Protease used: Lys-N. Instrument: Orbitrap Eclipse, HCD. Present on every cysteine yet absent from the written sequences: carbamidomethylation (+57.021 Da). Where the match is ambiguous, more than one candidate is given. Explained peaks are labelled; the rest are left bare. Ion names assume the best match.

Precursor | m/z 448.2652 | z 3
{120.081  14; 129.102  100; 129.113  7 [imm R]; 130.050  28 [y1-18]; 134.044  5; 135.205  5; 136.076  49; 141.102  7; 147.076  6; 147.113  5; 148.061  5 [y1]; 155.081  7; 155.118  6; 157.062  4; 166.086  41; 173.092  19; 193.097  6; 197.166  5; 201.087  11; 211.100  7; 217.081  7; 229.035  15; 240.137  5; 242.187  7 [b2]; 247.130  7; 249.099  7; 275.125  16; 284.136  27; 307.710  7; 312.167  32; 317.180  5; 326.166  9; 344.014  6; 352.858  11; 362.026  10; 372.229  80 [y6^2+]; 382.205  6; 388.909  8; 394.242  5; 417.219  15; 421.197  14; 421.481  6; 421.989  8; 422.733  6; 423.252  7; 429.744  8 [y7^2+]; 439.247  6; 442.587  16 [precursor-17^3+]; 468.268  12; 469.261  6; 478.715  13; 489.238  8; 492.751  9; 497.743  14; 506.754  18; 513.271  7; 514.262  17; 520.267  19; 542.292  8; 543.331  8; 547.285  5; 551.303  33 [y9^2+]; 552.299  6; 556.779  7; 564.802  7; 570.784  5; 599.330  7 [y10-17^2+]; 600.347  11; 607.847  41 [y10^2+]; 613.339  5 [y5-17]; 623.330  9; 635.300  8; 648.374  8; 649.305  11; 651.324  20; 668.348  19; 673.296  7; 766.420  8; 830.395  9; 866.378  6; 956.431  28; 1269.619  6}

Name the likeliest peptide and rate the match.
KLKDDIRGLRE, probability 99%

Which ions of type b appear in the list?
b2.

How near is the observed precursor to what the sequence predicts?
Referenced to the computed m/z of 448.2649, the error is +0.7 ppm.

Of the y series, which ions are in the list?
y1, y6, y7, y9 and y10.